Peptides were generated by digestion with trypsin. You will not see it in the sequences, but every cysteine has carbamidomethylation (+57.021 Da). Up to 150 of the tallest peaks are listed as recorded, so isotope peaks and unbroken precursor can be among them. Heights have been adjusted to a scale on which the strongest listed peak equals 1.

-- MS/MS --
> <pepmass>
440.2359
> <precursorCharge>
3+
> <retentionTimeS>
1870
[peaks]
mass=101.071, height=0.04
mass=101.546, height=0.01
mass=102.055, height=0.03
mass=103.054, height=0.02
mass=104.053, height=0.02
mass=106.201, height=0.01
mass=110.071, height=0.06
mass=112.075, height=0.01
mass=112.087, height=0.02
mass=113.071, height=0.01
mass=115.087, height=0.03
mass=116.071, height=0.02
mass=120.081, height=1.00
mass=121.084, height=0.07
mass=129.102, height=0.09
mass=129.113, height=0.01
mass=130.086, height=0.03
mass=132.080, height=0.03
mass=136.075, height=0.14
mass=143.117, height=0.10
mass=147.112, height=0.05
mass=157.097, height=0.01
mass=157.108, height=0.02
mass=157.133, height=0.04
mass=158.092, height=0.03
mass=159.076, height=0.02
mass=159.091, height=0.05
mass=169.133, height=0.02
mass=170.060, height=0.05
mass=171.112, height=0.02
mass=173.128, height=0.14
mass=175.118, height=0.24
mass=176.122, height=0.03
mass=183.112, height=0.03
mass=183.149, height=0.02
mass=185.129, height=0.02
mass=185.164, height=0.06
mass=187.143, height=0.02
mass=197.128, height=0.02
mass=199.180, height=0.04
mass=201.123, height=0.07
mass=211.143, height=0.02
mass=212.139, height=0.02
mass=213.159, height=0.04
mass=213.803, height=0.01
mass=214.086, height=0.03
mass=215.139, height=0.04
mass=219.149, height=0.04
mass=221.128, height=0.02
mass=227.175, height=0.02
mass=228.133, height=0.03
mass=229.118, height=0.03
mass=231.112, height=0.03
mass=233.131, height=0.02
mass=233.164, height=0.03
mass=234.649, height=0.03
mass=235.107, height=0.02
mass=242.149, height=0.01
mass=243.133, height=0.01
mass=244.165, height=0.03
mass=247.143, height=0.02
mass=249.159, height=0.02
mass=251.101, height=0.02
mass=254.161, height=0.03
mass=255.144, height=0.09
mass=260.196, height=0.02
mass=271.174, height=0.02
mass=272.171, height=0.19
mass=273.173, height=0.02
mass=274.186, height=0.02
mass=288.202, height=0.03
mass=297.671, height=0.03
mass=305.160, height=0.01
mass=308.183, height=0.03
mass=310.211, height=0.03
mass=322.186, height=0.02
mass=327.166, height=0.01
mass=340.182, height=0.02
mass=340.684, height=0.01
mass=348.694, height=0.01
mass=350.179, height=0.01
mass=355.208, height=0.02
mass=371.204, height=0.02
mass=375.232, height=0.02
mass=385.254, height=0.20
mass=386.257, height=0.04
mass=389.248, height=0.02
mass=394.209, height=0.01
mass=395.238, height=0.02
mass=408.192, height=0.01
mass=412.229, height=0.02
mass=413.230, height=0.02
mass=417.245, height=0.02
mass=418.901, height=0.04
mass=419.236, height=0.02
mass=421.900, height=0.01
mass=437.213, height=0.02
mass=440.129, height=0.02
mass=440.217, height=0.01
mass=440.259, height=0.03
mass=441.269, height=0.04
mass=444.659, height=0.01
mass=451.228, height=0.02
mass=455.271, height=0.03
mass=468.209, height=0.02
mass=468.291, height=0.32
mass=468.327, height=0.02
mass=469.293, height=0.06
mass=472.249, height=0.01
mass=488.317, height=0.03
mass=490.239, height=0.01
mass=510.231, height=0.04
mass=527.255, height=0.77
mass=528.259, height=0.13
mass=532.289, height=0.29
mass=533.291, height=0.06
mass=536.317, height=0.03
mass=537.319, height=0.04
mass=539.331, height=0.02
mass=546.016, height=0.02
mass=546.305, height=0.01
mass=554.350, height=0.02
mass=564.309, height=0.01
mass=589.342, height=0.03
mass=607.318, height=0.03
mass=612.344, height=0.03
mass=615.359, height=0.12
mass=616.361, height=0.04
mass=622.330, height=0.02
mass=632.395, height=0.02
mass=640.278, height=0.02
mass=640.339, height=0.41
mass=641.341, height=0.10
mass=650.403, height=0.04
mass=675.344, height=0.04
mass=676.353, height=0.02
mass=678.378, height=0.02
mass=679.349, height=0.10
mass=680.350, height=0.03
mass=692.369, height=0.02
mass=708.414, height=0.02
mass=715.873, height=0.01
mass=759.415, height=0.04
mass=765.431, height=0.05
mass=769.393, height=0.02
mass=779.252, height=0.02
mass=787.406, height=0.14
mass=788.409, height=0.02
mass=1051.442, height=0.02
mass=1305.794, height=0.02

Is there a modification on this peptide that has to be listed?
Yes. Mods: oxidation on M8.

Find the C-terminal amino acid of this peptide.
Arginine, written R.

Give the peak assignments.
104.05,immonium M
112.09,immonium R-NH3
120.08,immonium F
121.08,immonium F iso1
129.11,a1+
157.11,y1-H2O+
158.09,y1-NH3+
159.08,internal TG
175.12,y1+
176.12,y1+ iso1
183.15,internal LP-CO
201.12,internal DL-CO
211.14,internal LP
229.12,internal DL
254.16,b2+
255.14,y2-NH3+
272.17,y2+
273.17,y2+ iso1
308.18,y5-CH4SO++
340.18,y5++
340.68,y5++ iso1
355.21,b3+
385.25,y3+
386.26,y3+ iso1
394.21,b7++
408.19,internal LFM[Oxidation]
412.23,b4+
418.90,p-CH4SO+++
419.24,p-CH4SO+++ iso1
468.29,y4-CH4SO+
469.29,y4-CH4SO+ iso1
510.23,b5-NH3+
527.26,b5+
528.26,b5+ iso1
532.29,y4+
533.29,y4+ iso1
612.34,a6+
615.36,y5-CH4SO+
616.36,y5-CH4SO+ iso1
622.33,b6-H2O+
640.34,b6+
641.34,b6+ iso1
759.42,a7+
769.39,b7-H2O+
787.41,b7+
788.41,b7+ iso1

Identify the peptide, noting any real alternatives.
RPTGDLFM[Oxidation]LPR, probability 0.99

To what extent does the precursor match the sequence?
Since the calculated m/z is 440.2361, the error works out to -0.4 ppm.

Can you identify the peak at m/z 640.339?
The peak at m/z 640.339 comes from b6+, that is, the first 6 residues (RPTGDL), charge 1+.

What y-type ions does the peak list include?
y1, y2, y3, y4 and y5.

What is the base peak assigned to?
m/z 120.081 is labelled immonium F, which refers to the immonium ion of phenylalanine.